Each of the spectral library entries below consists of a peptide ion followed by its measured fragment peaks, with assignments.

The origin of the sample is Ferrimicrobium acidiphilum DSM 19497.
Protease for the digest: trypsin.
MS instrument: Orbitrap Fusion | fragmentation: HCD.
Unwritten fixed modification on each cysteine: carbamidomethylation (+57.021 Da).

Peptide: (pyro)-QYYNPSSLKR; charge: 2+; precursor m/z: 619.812
(136.075, 32) <imm. Y>
(175.118, 7) <y1>
(185.164, 6)
(213.159, 3)
(233.092, 4)
(247.108, 3) <a2>
(250.119, 2) <internal-YN-CO>
(278.114, 16) <internal-YN>
(303.214, 3) <y2>
(342.202, 1)
(344.211, 15) <y6^2>
(370.209, 4)
(378.723, 2)
(383.715, 1)
(392.720, 5) <y7-NH3^2>
(401.233, 16) <y7^2>
(410.171, 5) <a3>
(416.299, 3) <y3>
(438.166, 12) <b3>
(465.739, 2)
(474.252, 5) <y8-NH3^2>
(482.285, 2)
(482.765, 8) <y8^2>
(503.331, 6) <y4>
(504.265, 1)
(504.767, 1)
(507.103, 1)
(507.188, 18)
(513.278, 3)
(524.214, 3) <a4>
(552.211, 6) <b4>
(569.809, 2)
(583.330, 4)
(590.363, 10) <y5>
(597.302, 4)
(601.799, 1)
(602.294, 2)
(610.808, 6) <p-H2O^2>
(611.301, 9) <p-NH3^2>
(640.429, 1)
(669.404, 2) <y6-H2O>
(670.390, 2) <y6-NH3>
(687.416, 100) <y6>
(696.416, 3)
(736.292, 1) <b6>
(756.435, 4)
(784.432, 9) <y7-NH3>
(801.458, 16) <y7>
(805.310, 1) <b7-H2O>
(812.425, 2)
(825.459, 3)
(896.495, 5)
(947.494, 1) <y8-NH3>
(964.517, 2) <y8>
(1025.538, 9)
(1124.545, 1)
P(correct): 0.99

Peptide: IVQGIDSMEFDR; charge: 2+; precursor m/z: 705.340
(133.060, 7)
(173.129, 7)
(173.404, 7)
(175.119, 6) <y1>
(177.102, 15)
(185.165, 37) <a2>
(201.124, 10)
(203.066, 4) <internal-DS>
(205.097, 14)
(213.160, 17) <b2>
(220.093, 8)
(228.135, 4) <internal-VQ>
(299.174, 5) <internal-QGI>
(334.142, 3)
(341.219, 12) <b3>
(348.152, 3)
(397.174, 4)
(398.241, 11) <b4>
(404.253, 3)
(437.216, 8) <y3>
(466.192, 3)
(483.330, 5) <a5>
(484.209, 4)
(505.299, 3)
(511.326, 3) <b5>
(520.202, 5)
(529.281, 6)
(538.288, 35)
(553.335, 5)
(566.258, 12) <y4>
(581.747, 5)
(590.261, 55) <y10-H2O^2>
(599.267, 25) <y10^2>
(621.251, 6)
(648.802, 7) <y11^2>
(672.395, 4)
(696.343, 4) <p-H2O^2>
(697.302, 10) <y5>
(722.299, 6)
(755.430, 3)
(762.437, 7)
(784.333, 29) <y6>
(823.350, 7)
(838.464, 4)
(849.437, 3)
(863.479, 5)
(864.484, 5)
(865.432, 3)
(866.427, 4)
(899.360, 67) <y7>
(978.510, 5)
(995.478, 6)
(1012.444, 20) <y8>
(1069.465, 100) <y9>
(1075.567, 32)
(1108.557, 6)
(1156.587, 3)
(1174.597, 4)
(1179.514, 7) <y10-H2O>
(1180.497, 28) <y10-NH3>
(1193.575, 3)
(1197.522, 54) <y10>
(1261.615, 4)
(1296.589, 6) <y11>
P(correct): 0.99

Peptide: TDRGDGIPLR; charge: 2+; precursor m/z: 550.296
(107.885, 9)
(108.847, 8)
(139.764, 10)
(151.197, 12)
(173.126, 13)
(175.118, 42) <y1>
(234.465, 13)
(273.732, 15)
(385.255, 21) <y3>
(442.260, 100) <y8^2>
(528.284, 72)
(541.787, 17) <p-NH3^2>
(545.230, 44) <b5>
(555.363, 50) <y5>
(556.358, 15)
(613.628, 14)
(683.337, 20)
(697.845, 17)
(715.344, 41) <b7>
(727.414, 27) <y7>
(886.485, 23)
(887.507, 24)
(897.479, 20)
P(correct): 0.99

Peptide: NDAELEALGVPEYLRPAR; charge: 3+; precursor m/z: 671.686
(159.077, 4)
(173.282, 3)
(173.393, 40)
(175.118, 4) <y1>
(184.072, 4)
(188.656, 3)
(202.083, 6) <a2>
(208.986, 3)
(213.050, 3) <b2-NH3>
(230.076, 26) <b2>
(262.973, 4)
(301.114, 24) <b3>
(314.170, 4) <internal-AEL>
(316.113, 4) <internal-DAE>
(326.098, 3)
(413.128, 6) <b4-NH3>
(430.157, 25) <b4>
(434.235, 4)
(498.217, 4)
(501.279, 18) <y8^2>
(514.299, 3)
(515.256, 4)
(543.239, 4) <b5>
(550.811, 10) <y9^2>
(579.326, 72) <y10^2>
(620.317, 9)
(635.866, 44) <y11^2>
(663.853, 4)
(666.024, 9)
(692.400, 4)
(726.907, 7) <y13-H2O^2>
(735.907, 85) <y13^2>
(736.408, 91) <y13^2 M+1>
(742.920, 22)
(759.399, 4)
(792.450, 100) <y14^2>
(792.574, 3)
(842.982, 6)
(848.468, 12) <y15-NH3^2>
(856.972, 54) <y15^2>
(861.459, 4)
(892.488, 37) <y16^2>
(892.990, 47) <y16^2 M+1>
(899.995, 4)
(900.490, 5)
(920.006, 5)
(920.489, 6)
(928.512, 15)
(933.913, 4)
(950.003, 7) <y17^2>
(954.993, 9)
(955.501, 12)
(984.538, 7) <y8-NH3>
(1001.551, 10) <y8>
(1157.629, 6) <y10>
(1567.612, 4)
P(correct): 0.99